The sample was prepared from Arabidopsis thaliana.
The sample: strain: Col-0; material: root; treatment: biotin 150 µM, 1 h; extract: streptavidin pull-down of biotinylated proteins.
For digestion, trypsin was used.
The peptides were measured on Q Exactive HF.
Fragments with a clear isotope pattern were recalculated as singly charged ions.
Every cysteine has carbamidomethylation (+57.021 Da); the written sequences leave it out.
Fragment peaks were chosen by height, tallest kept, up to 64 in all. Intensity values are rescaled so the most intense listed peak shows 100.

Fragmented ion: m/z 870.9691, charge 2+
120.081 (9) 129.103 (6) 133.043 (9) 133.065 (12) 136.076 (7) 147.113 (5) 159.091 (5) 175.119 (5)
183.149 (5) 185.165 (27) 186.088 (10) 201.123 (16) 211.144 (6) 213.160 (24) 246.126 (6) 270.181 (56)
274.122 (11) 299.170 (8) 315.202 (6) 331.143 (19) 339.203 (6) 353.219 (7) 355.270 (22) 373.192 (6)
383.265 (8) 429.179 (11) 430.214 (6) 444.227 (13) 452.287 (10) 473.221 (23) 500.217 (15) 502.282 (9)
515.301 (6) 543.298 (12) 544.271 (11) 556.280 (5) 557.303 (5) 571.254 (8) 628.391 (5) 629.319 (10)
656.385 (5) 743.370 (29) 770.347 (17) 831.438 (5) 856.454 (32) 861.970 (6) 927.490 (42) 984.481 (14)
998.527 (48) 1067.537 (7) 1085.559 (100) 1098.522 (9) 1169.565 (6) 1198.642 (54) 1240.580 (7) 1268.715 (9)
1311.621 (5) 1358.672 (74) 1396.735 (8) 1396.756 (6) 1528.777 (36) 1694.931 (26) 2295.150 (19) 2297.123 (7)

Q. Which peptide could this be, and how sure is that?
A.
- VLGLCLSAALNRPLED: high, 99%

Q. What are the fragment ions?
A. immonium C(cam) at 133.043, internal PL-CO at 183.149, a2 at 185.165, internal LS at 201.123, internal PL at 211.144, b2 at 213.160, internal LC-CO at 246.126, b3 at 270.181, internal LC at 274.122, internal ALN at 299.170, internal GLC at 331.143, a4 at 355.270, b4 at 383.265, internal LGLC at 444.227, y4 at 473.221, a5 at 515.301, b5 at 543.298, y5 at 629.319, b6 at 656.385, y6 at 743.370, y7 at 856.454, p-H2O²⁺ at 861.970, y8 at 927.490, y9 at 998.527, y10 at 1085.559, y11 at 1198.642, b12 at 1268.715, y12 at 1358.672, y14 at 1528.777

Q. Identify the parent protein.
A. Methylcrotonoyl-CoA carboxylase beta chain, mitochondrial (MCCB, Q9LDD8), residues 564 to 579 (other genes whose proteins hold it: 2).

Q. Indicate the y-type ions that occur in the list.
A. y4, y5, y6, y7, y8, y9, y10, y11, y12 and y14.